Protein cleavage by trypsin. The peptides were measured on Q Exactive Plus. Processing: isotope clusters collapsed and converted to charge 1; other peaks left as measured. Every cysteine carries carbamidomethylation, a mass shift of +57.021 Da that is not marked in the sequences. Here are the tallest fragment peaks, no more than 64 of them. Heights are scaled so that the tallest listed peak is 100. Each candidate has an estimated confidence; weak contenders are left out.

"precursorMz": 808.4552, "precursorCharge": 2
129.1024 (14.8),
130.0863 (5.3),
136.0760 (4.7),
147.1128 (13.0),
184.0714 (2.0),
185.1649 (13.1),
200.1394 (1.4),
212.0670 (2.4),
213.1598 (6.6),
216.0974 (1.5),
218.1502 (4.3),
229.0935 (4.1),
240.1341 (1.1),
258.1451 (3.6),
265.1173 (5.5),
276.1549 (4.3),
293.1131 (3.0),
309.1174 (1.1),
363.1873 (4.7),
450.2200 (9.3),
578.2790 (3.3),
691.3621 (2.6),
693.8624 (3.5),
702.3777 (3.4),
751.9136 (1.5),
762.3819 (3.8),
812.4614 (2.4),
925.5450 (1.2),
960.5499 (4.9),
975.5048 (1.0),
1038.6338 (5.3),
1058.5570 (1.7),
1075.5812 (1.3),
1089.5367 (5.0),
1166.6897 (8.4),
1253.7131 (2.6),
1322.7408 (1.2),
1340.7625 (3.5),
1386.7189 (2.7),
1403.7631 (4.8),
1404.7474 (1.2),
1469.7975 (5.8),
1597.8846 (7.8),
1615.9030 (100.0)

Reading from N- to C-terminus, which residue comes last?
Lysine (K)

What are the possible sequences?
LVSQIDRILQSSEK
Certainty: firm

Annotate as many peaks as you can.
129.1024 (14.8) [y1-H2O],
130.0863 (5.3) [y1-NH3],
136.0760 (4.7) [none],
147.1128 (13.0) [y1],
184.0714 (2.0) [none],
185.1649 (13.1) [a2],
200.1394 (1.4) [none],
212.0670 (2.4) [none],
213.1598 (6.6) [b2],
216.0974 (1.5) [internal-SQ],
218.1502 (4.3) [none],
229.0935 (4.1) [none],
240.1341 (1.1) [none],
258.1451 (3.6) [y2-H2O],
265.1173 (5.5) [none],
276.1549 (4.3) [y2],
293.1131 (3.0) [none],
309.1174 (1.1) [none],
363.1873 (4.7) [y3],
450.2200 (9.3) [y4],
578.2790 (3.3) [y5],
691.3621 (2.6) [y6],
693.8624 (3.5) [y12-NH3²⁺],
702.3777 (3.4) [y12²⁺],
751.9136 (1.5) [y13²⁺],
762.3819 (3.8) [none],
812.4614 (2.4) [b7],
925.5450 (1.2) [b8],
960.5499 (4.9) [y8],
975.5048 (1.0) [none],
1038.6338 (5.3) [b9],
1058.5570 (1.7) [y9-NH3],
1075.5812 (1.3) [y9],
1089.5367 (5.0) [none],
1166.6897 (8.4) [b10],
1253.7131 (2.6) [b11],
1322.7408 (1.2) [b12-H2O],
1340.7625 (3.5) [b12],
1386.7189 (2.7) [y12-NH3],
1403.7631 (4.8) [none],
1404.7474 (1.2) [none],
1469.7975 (5.8) [b13],
1597.8846 (7.8) [none],
1615.9030 (100.0) [precursor]